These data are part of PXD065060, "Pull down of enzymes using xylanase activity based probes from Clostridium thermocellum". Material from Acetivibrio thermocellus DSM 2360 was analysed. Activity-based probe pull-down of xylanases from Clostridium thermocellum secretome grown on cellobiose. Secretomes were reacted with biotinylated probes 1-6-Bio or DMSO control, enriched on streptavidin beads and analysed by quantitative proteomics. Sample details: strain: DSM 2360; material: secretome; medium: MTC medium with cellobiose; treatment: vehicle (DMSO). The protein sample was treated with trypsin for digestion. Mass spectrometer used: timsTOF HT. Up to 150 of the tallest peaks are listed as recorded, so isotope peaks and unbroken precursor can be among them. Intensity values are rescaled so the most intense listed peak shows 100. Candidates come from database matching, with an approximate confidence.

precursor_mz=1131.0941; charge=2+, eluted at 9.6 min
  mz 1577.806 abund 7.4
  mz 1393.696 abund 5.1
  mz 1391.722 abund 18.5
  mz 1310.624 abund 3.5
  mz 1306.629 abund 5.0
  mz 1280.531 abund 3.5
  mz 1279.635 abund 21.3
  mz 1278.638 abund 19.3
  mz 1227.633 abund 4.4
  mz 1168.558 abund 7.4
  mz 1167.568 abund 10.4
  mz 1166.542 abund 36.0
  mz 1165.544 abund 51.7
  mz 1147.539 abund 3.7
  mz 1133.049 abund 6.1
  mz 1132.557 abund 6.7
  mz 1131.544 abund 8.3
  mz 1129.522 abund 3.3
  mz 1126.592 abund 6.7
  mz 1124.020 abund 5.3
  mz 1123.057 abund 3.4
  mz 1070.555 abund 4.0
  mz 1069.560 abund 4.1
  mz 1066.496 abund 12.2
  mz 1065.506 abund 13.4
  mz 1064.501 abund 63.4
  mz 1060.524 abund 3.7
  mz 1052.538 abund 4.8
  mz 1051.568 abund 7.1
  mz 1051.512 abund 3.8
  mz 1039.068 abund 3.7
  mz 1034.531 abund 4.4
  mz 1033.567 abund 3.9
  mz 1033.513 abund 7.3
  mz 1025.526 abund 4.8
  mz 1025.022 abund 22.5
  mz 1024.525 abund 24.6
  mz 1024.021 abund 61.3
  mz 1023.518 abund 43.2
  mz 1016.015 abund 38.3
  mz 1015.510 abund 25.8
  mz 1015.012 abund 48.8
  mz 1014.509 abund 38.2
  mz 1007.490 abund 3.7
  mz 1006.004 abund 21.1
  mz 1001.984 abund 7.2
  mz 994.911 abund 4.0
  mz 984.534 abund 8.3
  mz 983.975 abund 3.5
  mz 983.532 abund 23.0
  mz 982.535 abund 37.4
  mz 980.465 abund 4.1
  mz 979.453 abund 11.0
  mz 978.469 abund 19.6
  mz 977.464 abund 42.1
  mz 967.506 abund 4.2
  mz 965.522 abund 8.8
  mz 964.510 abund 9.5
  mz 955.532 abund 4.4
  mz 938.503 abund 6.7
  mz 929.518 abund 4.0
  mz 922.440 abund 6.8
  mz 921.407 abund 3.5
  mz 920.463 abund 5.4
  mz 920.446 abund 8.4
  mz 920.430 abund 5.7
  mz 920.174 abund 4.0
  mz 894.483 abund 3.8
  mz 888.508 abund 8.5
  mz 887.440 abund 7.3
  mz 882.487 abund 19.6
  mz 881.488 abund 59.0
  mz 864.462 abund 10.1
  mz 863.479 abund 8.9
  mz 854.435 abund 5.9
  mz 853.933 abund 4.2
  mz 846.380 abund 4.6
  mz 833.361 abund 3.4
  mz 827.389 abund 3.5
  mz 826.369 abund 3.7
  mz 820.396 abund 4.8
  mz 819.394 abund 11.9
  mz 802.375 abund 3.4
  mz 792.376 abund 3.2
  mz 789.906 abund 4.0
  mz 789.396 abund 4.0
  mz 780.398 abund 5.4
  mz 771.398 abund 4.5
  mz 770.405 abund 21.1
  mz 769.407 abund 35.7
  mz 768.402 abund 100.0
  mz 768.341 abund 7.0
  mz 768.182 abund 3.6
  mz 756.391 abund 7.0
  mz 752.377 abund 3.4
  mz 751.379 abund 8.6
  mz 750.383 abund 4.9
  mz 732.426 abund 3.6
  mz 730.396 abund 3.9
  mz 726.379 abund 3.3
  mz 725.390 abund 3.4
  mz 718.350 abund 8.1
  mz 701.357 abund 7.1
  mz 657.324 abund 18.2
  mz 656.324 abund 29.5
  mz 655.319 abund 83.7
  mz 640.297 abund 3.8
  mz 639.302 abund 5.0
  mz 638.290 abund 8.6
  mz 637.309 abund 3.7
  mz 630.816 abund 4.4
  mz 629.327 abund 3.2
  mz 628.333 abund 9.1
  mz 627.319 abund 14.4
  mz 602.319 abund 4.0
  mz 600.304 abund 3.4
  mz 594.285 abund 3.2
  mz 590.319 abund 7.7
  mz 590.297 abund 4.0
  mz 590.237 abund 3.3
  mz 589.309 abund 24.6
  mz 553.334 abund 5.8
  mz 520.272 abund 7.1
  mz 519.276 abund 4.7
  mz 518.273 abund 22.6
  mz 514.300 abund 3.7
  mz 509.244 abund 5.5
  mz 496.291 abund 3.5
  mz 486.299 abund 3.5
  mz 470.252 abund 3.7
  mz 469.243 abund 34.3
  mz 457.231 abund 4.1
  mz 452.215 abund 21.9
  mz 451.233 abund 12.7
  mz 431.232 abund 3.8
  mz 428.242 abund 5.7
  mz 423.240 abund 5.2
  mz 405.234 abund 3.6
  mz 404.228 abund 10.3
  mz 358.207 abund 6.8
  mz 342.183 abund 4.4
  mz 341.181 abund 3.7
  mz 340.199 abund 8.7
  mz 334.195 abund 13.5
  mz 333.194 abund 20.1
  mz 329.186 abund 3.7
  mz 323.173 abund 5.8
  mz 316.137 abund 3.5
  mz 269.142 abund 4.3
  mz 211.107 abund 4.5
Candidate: ARINTQWLLTSGTTEANAWK [99%]
Mass error: +6.0 ppm | Explained intensity: 24% | Measured neutral mass: 2260.174 Da
Ion assignments:
y2: 333.194
y3: 404.228
y3 M+1: 405.234
internal WLLT: 514.300
y4: 518.273
y4 M+1: 519.276
y5: 589.309
y12-H2O++: 630.816
y6: 718.350
y14-H2O++: 780.398
y14++: 789.396
y7-NH3: 802.375
y7: 819.394
y7 M+1: 820.396
y8: 920.446
b17-H2O++: 920.463
y9: 977.464
y9 M+1: 978.469
y10: 1064.501
y10 M+1: 1065.506
y11-H2O: 1147.539
y11: 1165.544
y11 M+1: 1166.542
y12: 1278.638
y12 M+1: 1279.635
y13: 1391.722
y14: 1577.806